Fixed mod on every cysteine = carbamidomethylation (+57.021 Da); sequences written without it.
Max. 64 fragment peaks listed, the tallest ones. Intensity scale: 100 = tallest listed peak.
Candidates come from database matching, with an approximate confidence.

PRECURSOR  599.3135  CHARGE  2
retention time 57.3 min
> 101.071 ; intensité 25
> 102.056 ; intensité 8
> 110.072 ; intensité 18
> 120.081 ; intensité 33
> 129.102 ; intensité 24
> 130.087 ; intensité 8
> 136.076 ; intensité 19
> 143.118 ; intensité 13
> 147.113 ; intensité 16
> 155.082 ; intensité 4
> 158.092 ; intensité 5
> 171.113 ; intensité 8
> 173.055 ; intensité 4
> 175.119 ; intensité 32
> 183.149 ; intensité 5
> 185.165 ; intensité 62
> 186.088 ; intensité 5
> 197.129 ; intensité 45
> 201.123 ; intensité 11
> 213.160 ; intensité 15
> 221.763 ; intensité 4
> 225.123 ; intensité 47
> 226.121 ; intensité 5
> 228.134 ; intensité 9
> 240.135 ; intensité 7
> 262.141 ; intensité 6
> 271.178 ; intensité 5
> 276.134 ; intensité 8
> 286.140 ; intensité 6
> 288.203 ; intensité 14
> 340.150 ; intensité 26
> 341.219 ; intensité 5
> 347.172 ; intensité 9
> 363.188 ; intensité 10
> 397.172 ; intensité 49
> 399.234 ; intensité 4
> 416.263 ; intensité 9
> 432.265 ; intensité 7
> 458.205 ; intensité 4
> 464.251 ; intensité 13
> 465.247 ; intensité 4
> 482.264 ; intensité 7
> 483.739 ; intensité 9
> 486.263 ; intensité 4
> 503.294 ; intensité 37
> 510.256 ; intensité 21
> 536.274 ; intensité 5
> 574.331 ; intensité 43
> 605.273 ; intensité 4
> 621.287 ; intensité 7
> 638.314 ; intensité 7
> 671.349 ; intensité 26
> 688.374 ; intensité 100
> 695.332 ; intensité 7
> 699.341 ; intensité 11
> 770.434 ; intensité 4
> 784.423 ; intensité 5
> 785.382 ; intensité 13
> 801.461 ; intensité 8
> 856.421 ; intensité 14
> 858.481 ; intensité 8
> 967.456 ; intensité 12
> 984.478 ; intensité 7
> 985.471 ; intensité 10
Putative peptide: (pyro)-QLDGLNASQIR, probability 0.99
Molecular formula: C50H84N16O18; Precursor mass error: -2.1 ppm; Bond coverage: 9 of 10; Protein's organism: Homo sapiens
Identified fragments: 101.071 = imm. Q, 143.118 = int. GL-CO, 158.092 = y1-NH3, 171.113 = int. GL, 173.055 = int. DG, 175.119 = y1, 186.088 = int. NA, 197.129 = a2, 225.123 = b2, 228.134 = int. LN, 271.178 = y2-NH3, 286.140 = int. LDG, 288.203 = y2, 340.150 = b3, 397.172 = b4, 399.234 = y3-NH3, 416.263 = y3, 482.264 = a5, 486.263 = y4-NH3, 503.294 = y4, 510.256 = b5, 574.331 = y5, 671.349 = y6-NH3, 688.374 = y6, 695.332 = b7, 801.461 = y7, 858.481 = y8

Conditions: In terms of species, the sample is from Homo sapiens. Experimental condition: material: liver tissue; method: LC-MS/MS, Q Exactive HF. Spectra were acquired by HCD fragmentation.